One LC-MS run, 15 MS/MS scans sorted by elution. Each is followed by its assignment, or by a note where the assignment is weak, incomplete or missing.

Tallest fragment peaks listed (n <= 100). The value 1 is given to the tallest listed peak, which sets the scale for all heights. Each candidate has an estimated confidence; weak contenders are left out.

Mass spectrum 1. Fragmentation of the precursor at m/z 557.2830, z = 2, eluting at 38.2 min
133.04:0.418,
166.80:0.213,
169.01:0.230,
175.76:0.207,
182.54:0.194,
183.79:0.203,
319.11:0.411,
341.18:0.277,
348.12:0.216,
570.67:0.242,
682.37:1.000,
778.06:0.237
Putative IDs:
- TGC[+57.0215]IGAK[+114.0429]HR: 90%
Monoisotopic mass: 1112.5509 Da; Matched intensity: 47%; Cleavages seen: 2 of 8; Precursor neutral mass: 1112.551 Da
Ion assignments: 133.04 (imm(C(cam))), 319.11 (b(3)), 682.37 (y(5))

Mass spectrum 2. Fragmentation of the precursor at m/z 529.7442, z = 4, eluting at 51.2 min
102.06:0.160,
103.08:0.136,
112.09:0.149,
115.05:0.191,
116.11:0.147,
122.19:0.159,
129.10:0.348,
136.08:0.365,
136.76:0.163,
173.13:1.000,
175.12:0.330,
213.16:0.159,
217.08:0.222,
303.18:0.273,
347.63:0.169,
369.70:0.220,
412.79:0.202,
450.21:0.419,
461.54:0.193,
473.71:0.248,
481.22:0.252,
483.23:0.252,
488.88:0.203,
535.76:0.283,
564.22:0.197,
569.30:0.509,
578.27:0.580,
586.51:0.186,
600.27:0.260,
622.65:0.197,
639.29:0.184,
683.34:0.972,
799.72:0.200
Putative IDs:
- SIRPDNM[+15.9949]SEYSK[+114.0429]QM[+15.9949]QR: 99%
Monoisotopic mass: 2114.9473 Da; Matched intensity: 63%; Cleavages seen: 9 of 15; Precursor neutral mass: 2114.948 Da
Ion assignments: 102.06 (imm(E)), 112.09 (imm(R-NH3)), 136.08 (imm(Y)), 173.13 (a(2)), 175.12 (y(1)), 217.08 (int(SE)), 303.18 (y(2)), 450.21 (y(3)), 483.23 (int(RPDN)), 535.76 (y(7)²⁺), 569.30 (b(5)), 578.27 (y(4)), 600.27 (y(8)²⁺), 639.29 (y(14)³⁺), 683.34 (b(6))

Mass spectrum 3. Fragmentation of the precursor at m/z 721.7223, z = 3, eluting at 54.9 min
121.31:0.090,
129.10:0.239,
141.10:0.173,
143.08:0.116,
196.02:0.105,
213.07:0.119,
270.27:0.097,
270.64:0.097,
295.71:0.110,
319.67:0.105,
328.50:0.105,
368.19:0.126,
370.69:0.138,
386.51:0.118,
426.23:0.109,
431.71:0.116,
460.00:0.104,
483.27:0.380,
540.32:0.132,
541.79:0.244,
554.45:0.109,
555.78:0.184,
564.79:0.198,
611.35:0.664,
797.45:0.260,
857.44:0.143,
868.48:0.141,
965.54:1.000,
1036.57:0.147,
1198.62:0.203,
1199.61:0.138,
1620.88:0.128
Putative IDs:
- AKDQTK[+114.0429]AQAAAPASVPAQAPK: 60%
- AK[+114.0429]DQTKAQAAAPASVPAQAPK: 30%
Precursor neutral mass: 2162.145 Da
Ion assignments, assuming the first: 129.10 (y(1)-H2O), 143.08 (int(AA)), 368.19 (int(PAQA)), 426.23 (y(4)-NH3), 483.27 (y(10)²⁺), 555.78 (b(10)-NH3²⁺), 611.35 (y(6)), 797.45 (y(8)), 857.44 (b(7)), 868.48 (y(9)), 965.54 (y(10)), 1036.57 (y(11)), 1198.62 (b(11))

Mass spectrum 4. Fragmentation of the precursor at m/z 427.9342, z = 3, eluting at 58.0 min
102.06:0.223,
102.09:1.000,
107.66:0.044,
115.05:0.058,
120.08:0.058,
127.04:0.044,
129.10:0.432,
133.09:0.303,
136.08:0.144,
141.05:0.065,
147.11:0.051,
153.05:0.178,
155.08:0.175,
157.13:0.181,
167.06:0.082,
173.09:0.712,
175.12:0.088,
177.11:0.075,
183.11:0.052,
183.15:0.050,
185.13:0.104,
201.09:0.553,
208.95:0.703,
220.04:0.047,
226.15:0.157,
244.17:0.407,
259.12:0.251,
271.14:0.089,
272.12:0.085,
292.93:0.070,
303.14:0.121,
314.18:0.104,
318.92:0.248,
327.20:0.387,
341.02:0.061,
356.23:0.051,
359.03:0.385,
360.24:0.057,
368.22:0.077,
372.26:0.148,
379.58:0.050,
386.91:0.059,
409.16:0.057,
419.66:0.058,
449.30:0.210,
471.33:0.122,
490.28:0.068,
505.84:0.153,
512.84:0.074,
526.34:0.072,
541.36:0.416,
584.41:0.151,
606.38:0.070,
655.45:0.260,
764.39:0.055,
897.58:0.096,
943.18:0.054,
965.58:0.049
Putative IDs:
- AEAIK[+114.0429]ALVKPK: 99%
Monoisotopic mass: 1280.7816 Da; Matched intensity: 42%; Cleavages seen: 9 of 10; Precursor neutral mass: 1280.781 Da
Ion assignments: 102.06 (imm(E)), 129.10 (y(1)-H2O), 147.11 (y(1)), 173.09 (a(2)), 201.09 (b(2)), 226.15 (y(2)-H2O), 244.17 (y(2)), 272.12 (b(3)), 372.26 (y(3)), 449.30 (y(7)²⁺), 471.33 (y(4)), 505.84 (y(8)²⁺), 526.34 (int(K[+114.0429]ALV)), 541.36 (y(9)²⁺), 584.41 (y(5)), 655.45 (y(6)), 897.58 (y(7))

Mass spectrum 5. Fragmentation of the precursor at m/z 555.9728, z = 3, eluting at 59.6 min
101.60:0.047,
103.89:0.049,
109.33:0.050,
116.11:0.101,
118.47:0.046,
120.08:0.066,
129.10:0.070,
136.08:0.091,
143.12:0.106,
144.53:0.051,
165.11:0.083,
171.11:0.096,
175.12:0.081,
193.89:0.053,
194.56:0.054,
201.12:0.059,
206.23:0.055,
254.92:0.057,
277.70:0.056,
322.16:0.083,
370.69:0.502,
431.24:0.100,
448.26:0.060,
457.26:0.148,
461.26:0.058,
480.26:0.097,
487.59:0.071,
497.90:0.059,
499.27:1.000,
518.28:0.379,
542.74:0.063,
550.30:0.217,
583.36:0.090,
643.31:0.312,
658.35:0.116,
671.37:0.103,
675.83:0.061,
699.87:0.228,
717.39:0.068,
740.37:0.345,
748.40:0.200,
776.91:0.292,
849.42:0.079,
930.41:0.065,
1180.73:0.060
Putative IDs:
- LGPGK[+114.0429]GEVRPELGSR: 99%
Monoisotopic mass: 1664.8958 Da; Matched intensity: 49%; Cleavages seen: 8 of 14; Precursor neutral mass: 1664.897 Da
Ion assignments: 143.12 (a(2)), 171.11 (b(2)), 175.12 (y(1)), 448.26 (y(8)-H2O²⁺), 457.26 (y(8)²⁺), 499.27 (y(13)³⁺), 518.28 (y(14)³⁺), 550.30 (y(10)²⁺), 658.35 (y(6)), 671.37 (y(11)²⁺), 699.87 (y(12)²⁺), 748.40 (y(13)²⁺), 776.91 (y(14)²⁺)

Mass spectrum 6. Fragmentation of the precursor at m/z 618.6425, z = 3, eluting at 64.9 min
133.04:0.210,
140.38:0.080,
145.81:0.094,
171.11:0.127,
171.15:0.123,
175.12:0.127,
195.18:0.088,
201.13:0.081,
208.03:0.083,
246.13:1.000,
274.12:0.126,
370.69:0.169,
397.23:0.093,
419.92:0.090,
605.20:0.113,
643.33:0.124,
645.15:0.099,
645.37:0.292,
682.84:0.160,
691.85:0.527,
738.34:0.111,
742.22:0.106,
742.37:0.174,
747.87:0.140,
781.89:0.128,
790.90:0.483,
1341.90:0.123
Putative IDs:
- C[+57.0215]LPTPK[+114.0429]C[+57.0215]HTPPLYR: 90%
Monoisotopic mass: 1852.9076 Da; Matched intensity: 66%; Cleavages seen: 6 of 13; Precursor neutral mass: 1852.906 Da
Ion assignments: 133.04 (a(1)), 175.12 (y(1)), 246.13 (a(2)), 274.12 (b(2)), 643.33 (y(9)²⁺), 645.37 (y(5)), 682.84 (y(10)-H2O²⁺), 691.85 (y(10)²⁺), 742.37 (y(11)²⁺), 781.89 (y(12)-H2O²⁺), 790.90 (y(12)²⁺)

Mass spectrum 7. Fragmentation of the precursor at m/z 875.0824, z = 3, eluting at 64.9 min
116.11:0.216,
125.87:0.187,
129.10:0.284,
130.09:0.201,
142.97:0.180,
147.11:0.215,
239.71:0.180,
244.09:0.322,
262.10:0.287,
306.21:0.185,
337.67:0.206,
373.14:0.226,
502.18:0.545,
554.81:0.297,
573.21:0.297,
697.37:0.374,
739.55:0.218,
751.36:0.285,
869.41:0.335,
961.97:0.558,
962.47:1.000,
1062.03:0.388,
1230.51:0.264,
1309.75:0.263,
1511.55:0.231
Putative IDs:
- [+42.0106]-SDQEAKPSTEDLGDK[+114.0429]KEGEYIK: 50%
- [+42.0106]-SDQEAKPSTEDLGDKK[+114.0429]EGEYIK: 40%
Precursor neutral mass: 2622.225 Da
Ion assignments, assuming the first: 129.10 (y(1)-H2O), 130.09 (y(1)-NH3), 147.11 (y(1)), 244.09 (int(DQ)), 373.14 (b(3)), 502.18 (b(4)), 554.81 (y(8)²⁺), 573.21 (b(5)), 697.37 (y(11)²⁺), 869.41 (p-NH3³⁺), 961.97 (y(16)²⁺), 962.47 (y(16)²⁺ isotope), 1230.51 (b(11))

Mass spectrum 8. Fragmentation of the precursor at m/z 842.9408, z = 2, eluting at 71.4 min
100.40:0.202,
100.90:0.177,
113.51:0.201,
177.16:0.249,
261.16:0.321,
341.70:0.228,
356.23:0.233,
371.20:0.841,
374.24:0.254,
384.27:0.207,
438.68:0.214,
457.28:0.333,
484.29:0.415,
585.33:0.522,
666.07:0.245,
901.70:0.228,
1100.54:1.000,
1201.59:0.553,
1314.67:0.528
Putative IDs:
- GAK[+114.0429]LTPEEEEILNK: 90%
Monoisotopic mass: 1683.8679 Da; Matched intensity: 64%; Cleavages seen: 5 of 13; Precursor neutral mass: 1683.867 Da
Ion assignments: 261.16 (y(2)), 371.20 (b(3)), 374.24 (y(3)), 484.29 (b(4)), 585.33 (b(5)), 1100.54 (y(9)), 1201.59 (y(10)), 1314.67 (y(11))

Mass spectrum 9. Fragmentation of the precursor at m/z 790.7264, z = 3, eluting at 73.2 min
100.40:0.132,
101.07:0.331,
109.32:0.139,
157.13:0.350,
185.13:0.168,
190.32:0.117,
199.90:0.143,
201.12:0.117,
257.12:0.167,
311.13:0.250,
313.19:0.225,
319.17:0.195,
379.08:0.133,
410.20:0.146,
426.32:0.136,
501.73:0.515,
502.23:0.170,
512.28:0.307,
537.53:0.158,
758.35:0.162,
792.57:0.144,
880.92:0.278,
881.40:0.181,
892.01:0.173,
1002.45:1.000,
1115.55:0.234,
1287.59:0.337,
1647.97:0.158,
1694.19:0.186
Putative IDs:
- AIQQAVGSSLQGDLPNDK[+114.0429]DGSR: 90%
Monoisotopic mass: 2369.1571 Da; Matched intensity: 59%; Cleavages seen: 7 of 21; Precursor neutral mass: 2369.157 Da
Ion assignments: 101.07 (imm(Q)), 157.13 (a(2)), 185.13 (b(2)), 257.12 (int(QQ)), 313.19 (b(3)), 319.17 (y(3)), 501.73 (y(8)²⁺), 502.23 (int(K[+114.0429]DGS)), 512.28 (b(5)), 1002.45 (y(8)), 1115.55 (y(9)), 1287.59 (y(11))

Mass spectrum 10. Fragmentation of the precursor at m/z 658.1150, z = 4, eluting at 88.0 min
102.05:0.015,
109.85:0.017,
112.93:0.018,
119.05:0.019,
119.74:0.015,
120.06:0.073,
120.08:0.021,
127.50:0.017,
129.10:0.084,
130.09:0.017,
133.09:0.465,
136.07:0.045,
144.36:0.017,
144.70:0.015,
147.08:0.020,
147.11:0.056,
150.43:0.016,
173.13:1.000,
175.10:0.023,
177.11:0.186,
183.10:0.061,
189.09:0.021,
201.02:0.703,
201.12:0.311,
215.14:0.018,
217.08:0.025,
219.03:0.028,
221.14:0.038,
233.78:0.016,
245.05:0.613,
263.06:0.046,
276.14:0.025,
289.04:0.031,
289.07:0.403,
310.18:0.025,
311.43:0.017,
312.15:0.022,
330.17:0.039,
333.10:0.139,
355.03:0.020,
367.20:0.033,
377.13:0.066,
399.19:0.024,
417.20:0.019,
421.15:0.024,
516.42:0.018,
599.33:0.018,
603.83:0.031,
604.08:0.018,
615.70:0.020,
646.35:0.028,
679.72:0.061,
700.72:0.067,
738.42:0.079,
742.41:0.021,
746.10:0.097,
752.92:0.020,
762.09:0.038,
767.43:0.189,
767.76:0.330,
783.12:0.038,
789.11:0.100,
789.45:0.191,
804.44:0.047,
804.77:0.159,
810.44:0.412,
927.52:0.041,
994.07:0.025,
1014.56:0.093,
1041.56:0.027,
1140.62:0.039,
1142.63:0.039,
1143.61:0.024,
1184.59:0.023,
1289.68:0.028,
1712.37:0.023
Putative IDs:
- SLESINSRLQLVM[+15.9949]KSGKYVLGYK: 99%
Monoisotopic mass: 2628.4309 Da; Matched intensity: 41%; Cleavages seen: 11 of 22; Precursor neutral mass: 2628.431 Da
Ion assignments: 102.05 (imm(E)), 129.10 (y(1)-H2O), 130.09 (y(1)-NH3), 136.07 (imm(Y)), 147.08 (y(2)-NH3²⁺), 147.11 (y(1)), 173.13 (a(2)), 201.12 (b(2)), 310.18 (y(2)), 312.15 (b(3)-H2O), 330.17 (b(3)), 367.20 (y(3)), 399.19 (b(4)-H2O), 417.20 (b(4)), 700.72 (y(18)³⁺), 738.42 (y(19)³⁺), 742.41 (y(6)), 767.43 (y(20)³⁺), 767.76 (y(20)³⁺ isotope), 810.44 (y(21)³⁺), 927.52 (y(8)), 1014.56 (y(9)), 1041.56 (y(18)-H2O²⁺), 1289.68 (y(11))

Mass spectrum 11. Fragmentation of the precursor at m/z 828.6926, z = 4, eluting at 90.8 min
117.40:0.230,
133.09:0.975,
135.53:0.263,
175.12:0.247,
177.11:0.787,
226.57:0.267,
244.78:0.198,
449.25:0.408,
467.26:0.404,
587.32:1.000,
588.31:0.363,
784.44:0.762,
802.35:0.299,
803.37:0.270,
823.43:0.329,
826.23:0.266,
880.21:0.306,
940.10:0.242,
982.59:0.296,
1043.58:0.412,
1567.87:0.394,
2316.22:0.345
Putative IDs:
- AGAGPLPSSESKYEIASVPVSLQTLK[+114.0429]PVTDR: 60%
- something else: 40%
Precursor neutral mass: 3310.741 Da
Ion assignments: 175.12 (y(1)), 449.25 (b(6)-H2O), 467.26 (b(6)), 587.32 (y(5)), 784.44 (y(13)²⁺), 1043.58 (y(8)), 1567.87 (y(13))

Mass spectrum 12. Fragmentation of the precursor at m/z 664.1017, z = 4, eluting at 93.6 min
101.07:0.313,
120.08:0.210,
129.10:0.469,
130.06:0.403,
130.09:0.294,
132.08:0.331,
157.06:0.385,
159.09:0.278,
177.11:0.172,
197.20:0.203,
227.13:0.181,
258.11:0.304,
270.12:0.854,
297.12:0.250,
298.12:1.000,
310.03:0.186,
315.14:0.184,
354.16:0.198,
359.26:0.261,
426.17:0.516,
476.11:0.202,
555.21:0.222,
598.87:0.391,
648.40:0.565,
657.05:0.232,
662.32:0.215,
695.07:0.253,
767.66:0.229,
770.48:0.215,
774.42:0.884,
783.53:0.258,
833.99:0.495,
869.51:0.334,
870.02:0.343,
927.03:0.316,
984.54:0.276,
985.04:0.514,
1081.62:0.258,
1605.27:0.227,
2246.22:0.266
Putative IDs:
- EWQELDDAEK[+114.0429]VQREPLLTLVK: 90%
Monoisotopic mass: 2652.3759 Da; Matched intensity: 48%; Cleavages seen: 8 of 20; Precursor neutral mass: 2652.378 Da
Ion assignments: 101.07 (imm(Q)), 129.10 (y(1)-H2O), 130.09 (y(1)-NH3), 159.09 (imm(W)), 298.12 (b(2)-H2O), 359.26 (y(3)), 426.17 (b(3)-H2O), 555.21 (b(4)-H2O), 598.87 (y(10)²⁺), 648.40 (y(11)²⁺), 783.53 (y(7)), 833.99 (y(13)²⁺), 869.51 (y(14)²⁺), 927.03 (y(15)²⁺), 984.54 (y(16)²⁺), 985.04 (y(16)²⁺ isotope)

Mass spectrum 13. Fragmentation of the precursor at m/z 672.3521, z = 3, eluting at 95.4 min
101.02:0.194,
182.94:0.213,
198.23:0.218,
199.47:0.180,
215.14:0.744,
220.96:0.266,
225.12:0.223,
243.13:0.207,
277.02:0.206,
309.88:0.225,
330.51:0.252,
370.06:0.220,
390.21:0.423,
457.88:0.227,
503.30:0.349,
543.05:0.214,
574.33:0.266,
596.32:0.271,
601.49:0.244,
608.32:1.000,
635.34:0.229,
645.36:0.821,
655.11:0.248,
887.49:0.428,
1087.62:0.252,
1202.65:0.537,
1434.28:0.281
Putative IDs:
- ELGLDEGVDSLK[+114.0429]AAIQSR: 90%
Monoisotopic mass: 2014.0331 Da; Matched intensity: 48%; Cleavages seen: 8 of 17; Precursor neutral mass: 2014.034 Da
Ion assignments: 215.14 (a(2)), 225.12 (b(2)-H2O), 243.13 (b(2)), 390.21 (y(3)), 503.30 (y(4)), 574.33 (y(5)), 645.36 (y(6)), 887.49 (y(7)), 1087.62 (y(9)), 1202.65 (y(10))

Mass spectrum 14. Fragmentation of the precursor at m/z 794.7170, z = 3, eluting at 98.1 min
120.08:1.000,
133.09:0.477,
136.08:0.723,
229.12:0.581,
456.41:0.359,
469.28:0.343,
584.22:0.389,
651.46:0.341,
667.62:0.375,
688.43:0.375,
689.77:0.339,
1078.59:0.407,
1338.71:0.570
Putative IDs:
- IDFYFDENPYFENK[+114.0429]VLSK: 55%
- IDFYFDENPYFENKVLSK[+114.0429]: 5%
- something else: 40%
Precursor neutral mass: 2381.129 Da
Ion assignments, assuming the first: 120.08 (imm(F)), 136.08 (imm(Y)), 229.12 (b(2)), 688.43 (y(5)), 1078.59 (y(8)), 1338.71 (y(10))

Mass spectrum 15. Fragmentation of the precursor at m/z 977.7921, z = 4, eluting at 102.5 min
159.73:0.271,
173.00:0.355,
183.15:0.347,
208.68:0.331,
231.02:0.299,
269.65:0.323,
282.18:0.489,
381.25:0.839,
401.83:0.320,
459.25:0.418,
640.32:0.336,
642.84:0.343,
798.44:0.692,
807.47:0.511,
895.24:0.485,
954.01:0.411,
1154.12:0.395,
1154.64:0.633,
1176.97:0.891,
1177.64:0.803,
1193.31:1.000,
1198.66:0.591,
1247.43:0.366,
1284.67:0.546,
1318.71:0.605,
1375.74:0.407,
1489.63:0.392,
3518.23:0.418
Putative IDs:
- VPLAPITDPQQLQLSPLKGLSLVDK[+114.0429]ENTPPALSGTR: 40%
- VPLAPITDPQQLQLSPLK[+114.0429]GLSLVDKENTPPALSGTR: 20%
- something else: 40%
Precursor neutral mass: 3907.139 Da
Ion assignments, assuming the first: 381.25 (b(4)), 798.44 (y(8)), 807.47 (b(8)), 1154.12 (y(21)²⁺)

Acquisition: Source species: Homo sapiens. Urea lysis with bortezomib; ubiquitylated proteins captured with biotinylated TR-TUBE and streptavidin beads, trypsin digestion, K-ε-GG antibody enrichment of di-Gly peptides, SDB/GC desalting; label-free LC-MS/MS on Q Exactive. Experimental condition: strain: HCT116; material: cells; health: colon carcinoma; treatment: untreated; dose: 0 M; time: 0 min; extract: di-Gly peptide enrichment of TUBE-captured ubiquitylated proteins. The digesting enzyme was trypsin. Data acquired on Q Exactive.